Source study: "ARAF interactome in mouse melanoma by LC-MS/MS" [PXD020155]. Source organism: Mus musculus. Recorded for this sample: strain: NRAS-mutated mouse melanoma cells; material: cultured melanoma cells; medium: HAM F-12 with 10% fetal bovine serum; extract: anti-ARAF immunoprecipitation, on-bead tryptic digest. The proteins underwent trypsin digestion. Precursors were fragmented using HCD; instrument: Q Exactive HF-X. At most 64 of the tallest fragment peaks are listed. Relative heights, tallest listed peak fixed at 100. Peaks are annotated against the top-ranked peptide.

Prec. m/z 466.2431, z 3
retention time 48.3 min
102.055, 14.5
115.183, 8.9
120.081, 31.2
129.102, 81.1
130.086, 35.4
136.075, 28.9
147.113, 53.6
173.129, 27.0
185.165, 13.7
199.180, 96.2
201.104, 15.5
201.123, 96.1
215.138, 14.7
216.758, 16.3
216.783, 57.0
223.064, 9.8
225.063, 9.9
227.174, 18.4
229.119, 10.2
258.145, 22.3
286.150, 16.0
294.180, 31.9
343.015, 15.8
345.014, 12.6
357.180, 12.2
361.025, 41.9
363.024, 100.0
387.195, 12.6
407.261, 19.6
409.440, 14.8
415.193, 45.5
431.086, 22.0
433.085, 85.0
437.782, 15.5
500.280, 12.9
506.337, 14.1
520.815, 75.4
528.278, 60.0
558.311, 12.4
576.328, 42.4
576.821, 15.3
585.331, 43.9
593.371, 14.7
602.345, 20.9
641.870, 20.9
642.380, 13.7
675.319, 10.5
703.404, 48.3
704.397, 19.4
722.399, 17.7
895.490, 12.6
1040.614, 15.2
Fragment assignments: y1 +K 147.113, y2 +F 294.180, y3 +L 407.261, y4 +V 506.337, y5 +S 593.371, y6 +E 722.399, b2 +RE 286.150, b3 +E 415.193, b4 +I 528.278, b5 +M[Oxidation] 675.319, y1-H2O 129.102, y1-NH3 130.086, y6-H2O 704.397, a3 387.195, a4 500.280, immonium E 102.055, immonium F 120.081
Matches:
1. REEIM[Oxidation]ESVLFK | high, 99%
Chemical formula: C61H101N15O20S; Calculated mass: 1395.7068 Da; Matched intensity: 31%; Cleavages seen: 9 of 10; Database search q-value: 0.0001; Species: Mus musculus; Order taken from the database: R1-E2